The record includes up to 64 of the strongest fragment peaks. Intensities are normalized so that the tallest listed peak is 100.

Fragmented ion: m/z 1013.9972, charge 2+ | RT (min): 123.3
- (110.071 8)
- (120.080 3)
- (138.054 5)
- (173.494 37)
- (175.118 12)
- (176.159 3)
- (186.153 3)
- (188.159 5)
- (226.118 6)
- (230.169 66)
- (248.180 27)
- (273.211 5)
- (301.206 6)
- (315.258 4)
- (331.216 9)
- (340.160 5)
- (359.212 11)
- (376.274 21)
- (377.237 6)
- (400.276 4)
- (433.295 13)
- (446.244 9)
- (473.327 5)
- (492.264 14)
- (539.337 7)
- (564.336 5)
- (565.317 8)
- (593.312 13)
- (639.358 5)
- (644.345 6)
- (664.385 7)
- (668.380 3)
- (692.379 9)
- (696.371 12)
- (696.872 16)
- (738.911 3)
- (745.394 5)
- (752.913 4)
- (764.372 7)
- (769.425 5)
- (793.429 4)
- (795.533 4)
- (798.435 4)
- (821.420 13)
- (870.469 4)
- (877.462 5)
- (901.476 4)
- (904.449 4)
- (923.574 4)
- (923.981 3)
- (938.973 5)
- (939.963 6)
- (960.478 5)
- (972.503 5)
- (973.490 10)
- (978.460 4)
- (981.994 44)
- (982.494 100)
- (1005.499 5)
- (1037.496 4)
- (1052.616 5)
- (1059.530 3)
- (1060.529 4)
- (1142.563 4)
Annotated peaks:
* 376.27 = y1 +K(tmt)
* 433.30 = y2 +G
* 564.34 = y3 +M
* 798.44 = y5 +SF
* 972.50 = y7 +SS
* 1059.53 = y8 +S
* 359.21 = b1 +(tmt)-E
* 446.24 = b2 +S
* 593.31 = b3 +F
* 692.38 = b4 +V
* 821.42 = b5 +E
* 1142.56 = y9-CH4SO
* 331.22 = a1
* 565.32 = a3
* 664.39 = a4
* 793.43 = a5
* 981.99 = parent-CH4SO++
* 120.08 = imm F
* 230.17 = cleaved tag
* 982.49 = parent-CH4SO++ isotope
* 1060.53 = y8 isotope
Proposed peptide: (tmt)-ESFVEM(ox)SSSSFMGK(tmt)
Certainty: 0.99
Modifications: a TMT 6/10/11-plex tag on the N-terminus, oxidation on M6 and a TMT 6/10/11-plex tag on K14
Molecular formula: C82[13C]8H141N17[15N]2O29S2
Calculated mass: 2025.9793 Da
Precursor mass error: +0.3 ppm
Matched intensity: 54%
Bonds covered: 11 of 13
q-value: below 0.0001
Precursor neutral mass: 2025.980 Da
Order taken from the database: S10-F11

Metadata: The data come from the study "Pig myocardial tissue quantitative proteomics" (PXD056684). Derived from Sus scrofa domesticus. Conditions of this sample: strain: Large White; material: myocardial tissue. Protease: trypsin. Mass spectrometer: Orbitrap Fusion. Fragmentation method: HCD.